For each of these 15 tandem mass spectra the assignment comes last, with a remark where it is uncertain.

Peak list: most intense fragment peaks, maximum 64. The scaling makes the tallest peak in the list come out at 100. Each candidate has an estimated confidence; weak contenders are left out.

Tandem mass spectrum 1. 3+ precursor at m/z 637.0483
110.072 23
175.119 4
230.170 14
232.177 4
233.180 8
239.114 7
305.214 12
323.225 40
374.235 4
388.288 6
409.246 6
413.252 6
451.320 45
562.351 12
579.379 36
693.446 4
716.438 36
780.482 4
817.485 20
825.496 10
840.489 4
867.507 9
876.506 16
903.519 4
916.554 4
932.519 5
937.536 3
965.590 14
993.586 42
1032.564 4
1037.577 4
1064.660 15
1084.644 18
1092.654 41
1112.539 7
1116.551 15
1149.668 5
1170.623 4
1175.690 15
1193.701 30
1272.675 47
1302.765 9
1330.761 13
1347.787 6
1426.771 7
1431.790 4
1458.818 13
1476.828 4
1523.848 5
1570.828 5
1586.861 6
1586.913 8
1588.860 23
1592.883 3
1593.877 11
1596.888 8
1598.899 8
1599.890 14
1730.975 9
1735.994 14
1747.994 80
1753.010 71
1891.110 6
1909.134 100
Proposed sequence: no confident match

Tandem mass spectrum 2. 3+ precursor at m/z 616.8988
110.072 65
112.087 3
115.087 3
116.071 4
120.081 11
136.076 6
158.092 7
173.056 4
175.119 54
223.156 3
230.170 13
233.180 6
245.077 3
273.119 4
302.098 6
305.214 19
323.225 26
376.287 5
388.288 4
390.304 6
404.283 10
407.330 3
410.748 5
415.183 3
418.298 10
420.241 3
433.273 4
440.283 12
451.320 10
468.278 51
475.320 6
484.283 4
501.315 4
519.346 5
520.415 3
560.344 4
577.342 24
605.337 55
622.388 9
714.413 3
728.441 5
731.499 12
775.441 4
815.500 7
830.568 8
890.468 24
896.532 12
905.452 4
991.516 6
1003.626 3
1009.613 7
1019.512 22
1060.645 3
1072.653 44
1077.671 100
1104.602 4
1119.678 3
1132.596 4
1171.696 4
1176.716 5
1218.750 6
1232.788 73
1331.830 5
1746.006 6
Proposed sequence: none found

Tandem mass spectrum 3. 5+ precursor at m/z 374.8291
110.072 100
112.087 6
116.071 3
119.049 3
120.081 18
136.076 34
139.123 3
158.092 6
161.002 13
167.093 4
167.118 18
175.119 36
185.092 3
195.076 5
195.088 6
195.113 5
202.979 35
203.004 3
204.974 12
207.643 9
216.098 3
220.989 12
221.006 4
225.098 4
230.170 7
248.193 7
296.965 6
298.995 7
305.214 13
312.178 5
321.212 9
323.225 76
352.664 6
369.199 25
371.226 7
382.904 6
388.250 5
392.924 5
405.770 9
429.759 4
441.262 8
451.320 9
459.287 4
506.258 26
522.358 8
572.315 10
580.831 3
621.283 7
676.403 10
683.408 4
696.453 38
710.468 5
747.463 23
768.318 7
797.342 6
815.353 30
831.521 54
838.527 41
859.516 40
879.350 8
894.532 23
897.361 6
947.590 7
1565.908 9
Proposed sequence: no peptide assigned

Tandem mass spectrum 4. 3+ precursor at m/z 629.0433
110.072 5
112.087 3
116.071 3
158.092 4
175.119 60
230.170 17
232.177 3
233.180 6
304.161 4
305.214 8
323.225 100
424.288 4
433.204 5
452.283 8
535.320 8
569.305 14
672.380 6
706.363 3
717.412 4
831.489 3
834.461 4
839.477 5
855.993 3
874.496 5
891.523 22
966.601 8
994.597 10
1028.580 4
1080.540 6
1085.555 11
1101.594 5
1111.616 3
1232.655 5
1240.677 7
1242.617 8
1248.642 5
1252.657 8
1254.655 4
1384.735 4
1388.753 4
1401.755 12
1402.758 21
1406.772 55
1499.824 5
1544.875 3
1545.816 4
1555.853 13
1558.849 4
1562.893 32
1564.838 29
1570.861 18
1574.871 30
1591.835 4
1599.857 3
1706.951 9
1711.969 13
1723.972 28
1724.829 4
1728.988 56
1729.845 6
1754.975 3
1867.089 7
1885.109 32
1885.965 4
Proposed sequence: unknown

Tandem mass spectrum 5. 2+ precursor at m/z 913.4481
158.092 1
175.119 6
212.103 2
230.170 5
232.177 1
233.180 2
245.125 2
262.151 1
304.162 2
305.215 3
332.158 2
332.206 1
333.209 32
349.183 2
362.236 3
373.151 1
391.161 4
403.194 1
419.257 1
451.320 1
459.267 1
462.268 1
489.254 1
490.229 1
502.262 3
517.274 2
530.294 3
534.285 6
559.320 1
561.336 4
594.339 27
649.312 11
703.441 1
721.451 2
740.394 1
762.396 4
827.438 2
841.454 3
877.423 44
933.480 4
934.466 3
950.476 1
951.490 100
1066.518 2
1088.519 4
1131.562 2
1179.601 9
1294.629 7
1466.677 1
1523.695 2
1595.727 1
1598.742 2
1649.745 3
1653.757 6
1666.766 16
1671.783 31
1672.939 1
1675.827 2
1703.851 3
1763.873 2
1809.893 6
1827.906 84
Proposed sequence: unidentified

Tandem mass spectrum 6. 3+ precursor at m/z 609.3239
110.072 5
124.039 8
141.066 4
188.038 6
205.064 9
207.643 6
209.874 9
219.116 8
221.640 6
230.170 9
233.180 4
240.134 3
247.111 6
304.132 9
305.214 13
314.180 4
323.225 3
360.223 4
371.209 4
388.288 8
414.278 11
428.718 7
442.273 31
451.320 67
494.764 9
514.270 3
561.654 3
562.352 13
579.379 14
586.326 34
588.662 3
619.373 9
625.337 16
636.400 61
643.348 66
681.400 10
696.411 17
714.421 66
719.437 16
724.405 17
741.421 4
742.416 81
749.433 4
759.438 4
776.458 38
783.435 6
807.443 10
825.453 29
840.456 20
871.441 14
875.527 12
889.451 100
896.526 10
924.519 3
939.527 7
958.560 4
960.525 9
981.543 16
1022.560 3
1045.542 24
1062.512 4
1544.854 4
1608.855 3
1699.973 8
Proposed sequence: not identified

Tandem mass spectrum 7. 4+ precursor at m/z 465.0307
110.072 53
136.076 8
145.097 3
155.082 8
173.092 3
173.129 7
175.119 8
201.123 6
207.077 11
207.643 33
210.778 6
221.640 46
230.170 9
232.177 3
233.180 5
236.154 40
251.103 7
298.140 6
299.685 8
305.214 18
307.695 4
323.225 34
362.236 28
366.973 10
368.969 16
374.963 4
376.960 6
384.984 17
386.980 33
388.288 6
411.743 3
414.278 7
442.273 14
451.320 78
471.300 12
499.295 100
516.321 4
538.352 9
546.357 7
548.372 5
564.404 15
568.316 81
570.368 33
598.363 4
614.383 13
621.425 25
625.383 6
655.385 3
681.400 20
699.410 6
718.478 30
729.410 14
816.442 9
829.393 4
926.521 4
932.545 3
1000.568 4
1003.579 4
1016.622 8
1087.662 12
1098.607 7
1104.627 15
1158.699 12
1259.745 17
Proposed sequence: not identified

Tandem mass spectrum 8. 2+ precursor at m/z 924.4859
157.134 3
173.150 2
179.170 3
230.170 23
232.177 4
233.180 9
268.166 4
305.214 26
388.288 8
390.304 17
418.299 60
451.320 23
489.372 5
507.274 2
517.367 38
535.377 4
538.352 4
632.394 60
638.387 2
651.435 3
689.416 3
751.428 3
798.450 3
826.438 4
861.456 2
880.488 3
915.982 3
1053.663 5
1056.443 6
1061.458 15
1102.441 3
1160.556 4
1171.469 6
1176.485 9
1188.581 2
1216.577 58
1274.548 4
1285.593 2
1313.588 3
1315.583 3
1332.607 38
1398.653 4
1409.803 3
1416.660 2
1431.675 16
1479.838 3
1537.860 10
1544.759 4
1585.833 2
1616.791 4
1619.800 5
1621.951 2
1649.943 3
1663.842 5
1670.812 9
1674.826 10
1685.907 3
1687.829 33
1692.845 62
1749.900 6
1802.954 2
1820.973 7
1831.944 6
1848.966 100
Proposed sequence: unknown

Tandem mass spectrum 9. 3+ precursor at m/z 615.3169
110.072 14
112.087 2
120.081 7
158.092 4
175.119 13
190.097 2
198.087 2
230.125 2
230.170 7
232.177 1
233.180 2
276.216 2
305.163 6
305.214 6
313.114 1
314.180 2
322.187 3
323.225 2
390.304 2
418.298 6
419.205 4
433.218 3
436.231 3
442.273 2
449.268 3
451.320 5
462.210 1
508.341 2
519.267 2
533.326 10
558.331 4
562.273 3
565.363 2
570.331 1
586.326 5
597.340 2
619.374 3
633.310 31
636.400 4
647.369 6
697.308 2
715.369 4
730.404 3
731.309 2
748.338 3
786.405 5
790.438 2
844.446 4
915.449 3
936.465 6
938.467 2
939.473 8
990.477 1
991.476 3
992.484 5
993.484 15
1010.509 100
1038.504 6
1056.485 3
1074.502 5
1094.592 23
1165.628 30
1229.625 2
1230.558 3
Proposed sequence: no peptide assigned

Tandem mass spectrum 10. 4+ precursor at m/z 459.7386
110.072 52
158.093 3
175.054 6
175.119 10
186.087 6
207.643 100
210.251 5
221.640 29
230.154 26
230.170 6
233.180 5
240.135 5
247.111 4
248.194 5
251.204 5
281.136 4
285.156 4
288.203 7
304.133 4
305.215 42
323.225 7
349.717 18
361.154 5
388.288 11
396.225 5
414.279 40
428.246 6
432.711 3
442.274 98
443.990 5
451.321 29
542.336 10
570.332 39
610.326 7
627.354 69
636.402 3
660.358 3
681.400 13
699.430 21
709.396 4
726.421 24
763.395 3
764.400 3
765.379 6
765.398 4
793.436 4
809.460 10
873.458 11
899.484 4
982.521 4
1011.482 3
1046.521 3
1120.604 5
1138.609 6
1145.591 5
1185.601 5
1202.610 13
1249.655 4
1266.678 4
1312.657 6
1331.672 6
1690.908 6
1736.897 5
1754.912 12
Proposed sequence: no peptide assigned

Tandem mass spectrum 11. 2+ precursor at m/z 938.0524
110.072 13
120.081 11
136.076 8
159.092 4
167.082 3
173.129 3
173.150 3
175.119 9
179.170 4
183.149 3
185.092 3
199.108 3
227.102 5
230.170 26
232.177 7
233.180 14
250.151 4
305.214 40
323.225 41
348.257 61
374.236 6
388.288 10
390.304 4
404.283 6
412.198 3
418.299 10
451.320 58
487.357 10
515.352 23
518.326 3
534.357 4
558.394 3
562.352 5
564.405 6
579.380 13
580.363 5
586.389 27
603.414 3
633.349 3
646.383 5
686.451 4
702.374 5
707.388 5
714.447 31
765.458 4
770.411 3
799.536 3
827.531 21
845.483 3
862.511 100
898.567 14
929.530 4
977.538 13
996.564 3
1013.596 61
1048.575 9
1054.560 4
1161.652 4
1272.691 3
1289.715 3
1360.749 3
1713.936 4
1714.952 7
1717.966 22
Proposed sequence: unknown

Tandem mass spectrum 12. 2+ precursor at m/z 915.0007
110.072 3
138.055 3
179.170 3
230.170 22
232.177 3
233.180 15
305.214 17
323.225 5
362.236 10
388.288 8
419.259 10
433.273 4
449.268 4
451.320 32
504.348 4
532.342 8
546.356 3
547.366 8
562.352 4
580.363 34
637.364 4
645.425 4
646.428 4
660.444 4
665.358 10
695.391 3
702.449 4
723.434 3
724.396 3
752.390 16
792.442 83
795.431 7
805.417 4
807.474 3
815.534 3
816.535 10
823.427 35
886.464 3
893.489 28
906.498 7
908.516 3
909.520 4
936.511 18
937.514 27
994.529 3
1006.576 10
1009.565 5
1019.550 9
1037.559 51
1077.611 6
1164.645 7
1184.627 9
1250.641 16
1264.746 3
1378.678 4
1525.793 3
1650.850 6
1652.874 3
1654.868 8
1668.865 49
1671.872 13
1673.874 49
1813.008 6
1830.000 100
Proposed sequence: unidentified

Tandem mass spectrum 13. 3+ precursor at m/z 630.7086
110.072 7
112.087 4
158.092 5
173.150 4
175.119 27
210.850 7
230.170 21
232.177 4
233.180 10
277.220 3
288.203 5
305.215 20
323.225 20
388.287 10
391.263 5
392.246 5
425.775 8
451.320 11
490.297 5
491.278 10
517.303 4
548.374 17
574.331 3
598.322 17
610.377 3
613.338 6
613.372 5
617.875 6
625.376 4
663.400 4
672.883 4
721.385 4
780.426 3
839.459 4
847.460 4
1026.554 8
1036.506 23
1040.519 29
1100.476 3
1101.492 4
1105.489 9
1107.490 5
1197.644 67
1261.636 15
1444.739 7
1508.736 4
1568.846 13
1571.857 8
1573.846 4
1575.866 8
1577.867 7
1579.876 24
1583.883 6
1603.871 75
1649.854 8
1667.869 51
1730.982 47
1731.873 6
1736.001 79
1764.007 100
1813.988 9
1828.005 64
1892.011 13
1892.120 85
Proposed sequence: unknown

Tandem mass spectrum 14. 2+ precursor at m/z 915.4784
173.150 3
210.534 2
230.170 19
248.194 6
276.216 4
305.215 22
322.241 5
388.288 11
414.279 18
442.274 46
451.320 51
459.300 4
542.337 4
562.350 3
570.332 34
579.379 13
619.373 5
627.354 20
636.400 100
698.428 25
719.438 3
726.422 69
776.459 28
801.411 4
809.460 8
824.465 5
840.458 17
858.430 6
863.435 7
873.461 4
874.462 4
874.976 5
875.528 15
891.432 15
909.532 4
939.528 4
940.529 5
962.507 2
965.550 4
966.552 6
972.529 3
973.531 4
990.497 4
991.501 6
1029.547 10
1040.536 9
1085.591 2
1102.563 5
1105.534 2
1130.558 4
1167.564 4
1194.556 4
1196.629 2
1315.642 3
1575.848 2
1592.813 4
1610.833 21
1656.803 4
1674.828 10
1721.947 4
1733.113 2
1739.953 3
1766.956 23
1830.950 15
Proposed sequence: unknown

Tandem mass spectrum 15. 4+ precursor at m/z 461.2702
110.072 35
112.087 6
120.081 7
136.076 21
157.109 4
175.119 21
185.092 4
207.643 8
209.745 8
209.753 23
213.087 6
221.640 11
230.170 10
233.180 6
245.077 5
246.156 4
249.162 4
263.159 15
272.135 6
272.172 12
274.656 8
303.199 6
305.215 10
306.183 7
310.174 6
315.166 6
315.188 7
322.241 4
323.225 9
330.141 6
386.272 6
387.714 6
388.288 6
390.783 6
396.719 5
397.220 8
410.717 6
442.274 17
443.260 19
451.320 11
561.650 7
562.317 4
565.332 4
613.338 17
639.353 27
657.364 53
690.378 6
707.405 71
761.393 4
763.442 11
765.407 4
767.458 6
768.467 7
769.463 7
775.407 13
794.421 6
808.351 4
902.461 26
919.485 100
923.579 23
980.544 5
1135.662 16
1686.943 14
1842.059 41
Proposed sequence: (tmtpro)-K(tmtpro)ADPDAAHRPR
Confidence in the match: good, 90%
Close rivals: n/a
Interpreted peaks:
175.119,y(1)
272.172,y(2)
565.332,y(4)
707.405,y(6)
919.485,y(8)
923.579,b(3)
1135.662,b(5)
157.109,y(1)-H2O
274.656,y(4)-NH3^2
310.174,y(5)-NH3^2
690.378,y(6)-NH3
902.461,y(8)-NH3
1842.059,precursor
110.072,imm(H)
112.087,imm(R-NH3)
305.215,tag ion

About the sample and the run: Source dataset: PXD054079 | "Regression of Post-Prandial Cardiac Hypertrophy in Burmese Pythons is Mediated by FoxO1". Organism: Python bivittatus. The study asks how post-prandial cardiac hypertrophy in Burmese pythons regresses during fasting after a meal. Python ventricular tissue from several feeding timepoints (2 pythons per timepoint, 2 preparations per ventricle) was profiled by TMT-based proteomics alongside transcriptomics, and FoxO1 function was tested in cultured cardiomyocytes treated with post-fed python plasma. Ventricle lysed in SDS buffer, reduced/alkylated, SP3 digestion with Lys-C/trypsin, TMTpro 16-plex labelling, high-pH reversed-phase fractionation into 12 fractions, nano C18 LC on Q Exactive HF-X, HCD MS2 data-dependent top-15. Cleaved with trypsin. Note that the instrument was Q Exactive HF-X. The software merged each recognised isotope cluster into one peak at charge 1.